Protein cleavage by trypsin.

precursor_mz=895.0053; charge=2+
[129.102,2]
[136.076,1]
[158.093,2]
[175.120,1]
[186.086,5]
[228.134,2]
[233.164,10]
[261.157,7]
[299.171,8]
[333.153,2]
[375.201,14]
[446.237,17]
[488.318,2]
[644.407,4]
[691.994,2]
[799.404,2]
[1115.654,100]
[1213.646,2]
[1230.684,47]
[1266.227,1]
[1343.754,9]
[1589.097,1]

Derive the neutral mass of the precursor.
With 1.00728 as the proton mass, (m/z − 1.00728) × 2 = 1787.996 Da.

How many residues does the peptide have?
It has 16 residues.

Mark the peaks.
y1	175.120
y4	488.318
y6	644.407
y10	1115.654
y11	1230.684
y12	1343.754
b2	261.157
b3	375.201
b4	446.237
y1-17	158.093
y11-17	1213.646
a2	233.164
internal-NA	186.086
internal-LN	228.134
internal-LNA	299.171

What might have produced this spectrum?
FLNAIDPFNLGVLLSR
Estimated confidence: 99%
Alternative assignments: none close